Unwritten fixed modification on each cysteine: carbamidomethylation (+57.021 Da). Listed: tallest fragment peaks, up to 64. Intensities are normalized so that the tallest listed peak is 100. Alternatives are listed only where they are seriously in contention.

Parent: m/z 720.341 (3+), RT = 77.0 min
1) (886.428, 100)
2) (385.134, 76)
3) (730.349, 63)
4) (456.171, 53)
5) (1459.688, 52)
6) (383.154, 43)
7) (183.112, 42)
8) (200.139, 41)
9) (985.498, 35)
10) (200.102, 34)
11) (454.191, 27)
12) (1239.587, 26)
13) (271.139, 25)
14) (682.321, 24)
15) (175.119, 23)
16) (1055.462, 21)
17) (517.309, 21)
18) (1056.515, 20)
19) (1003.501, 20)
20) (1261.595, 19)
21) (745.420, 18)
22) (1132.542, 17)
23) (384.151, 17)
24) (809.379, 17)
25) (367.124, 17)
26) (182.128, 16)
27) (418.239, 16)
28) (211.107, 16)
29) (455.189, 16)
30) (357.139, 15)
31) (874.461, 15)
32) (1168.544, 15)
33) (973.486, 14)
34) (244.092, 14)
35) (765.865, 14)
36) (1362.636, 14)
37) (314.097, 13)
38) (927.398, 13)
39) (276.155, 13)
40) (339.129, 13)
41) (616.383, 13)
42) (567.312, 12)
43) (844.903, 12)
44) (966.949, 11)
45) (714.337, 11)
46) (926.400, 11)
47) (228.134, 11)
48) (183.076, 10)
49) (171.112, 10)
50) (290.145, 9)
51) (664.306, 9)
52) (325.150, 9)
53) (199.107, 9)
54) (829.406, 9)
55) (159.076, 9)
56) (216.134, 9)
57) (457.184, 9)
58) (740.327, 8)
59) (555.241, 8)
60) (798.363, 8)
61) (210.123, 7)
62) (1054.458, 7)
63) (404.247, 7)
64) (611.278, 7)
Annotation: y1 at 175.119 | y2 at 290.145 | y3 at 418.239 | y4 at 517.309 | y5 at 616.383 | y6 at 745.420 | y7 at 874.461 | y8 at 1003.501 | y9 at 1132.542 | y10 at 1261.595 | y11 at 1362.636 | y12 at 1459.688 | y12²⁺ at 730.349 | y13²⁺ at 765.865 | y14²⁺ at 809.379 | y15²⁺ at 844.903 | b2 at 228.134 | y8-H2O at 985.498 | b2-H2O at 210.123 | b2-NH3 at 211.107 | b3-H2O at 325.150 | b4-NH3 at 383.154 | b5-NH3 at 454.191 | b7-H2O at 611.278 | b8-H2O at 682.321 | a2 at 200.139 | precursor-H2O³⁺ at 714.337 | internal AS at 159.076 | internal PT-CO at 171.112 | internal PT at 199.107 | internal GAA at 200.102 | internal DGA at 244.092
Ranking:
  QVDGAASAPTEEEEEVVKDR: 99%
PTMs: none; Matched intensity: 50%; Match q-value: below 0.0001; Protein match: FERM, ARHGEF and pleckstrin domain-containing protein 1 (FARP1, G7NJI7); Species: Macaca mulatta; Measured neutral mass: 2158.001 Da; Residues whose order the peaks leave open: Q1-V2, D3-A5

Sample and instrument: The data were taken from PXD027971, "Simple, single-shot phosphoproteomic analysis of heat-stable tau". The study's record names Macaca mulatta and Rattus norvegicus. Recorded for this sample: material: dorsolateral prefrontal cortex; time: 19.5 years of age; age group: aged, low tau phosphorylation; extract: heat-stable fraction, total lysate (unenriched). Proteolytic enzyme: trypsin. The experiment used Q Exactive as its mass spectrometer.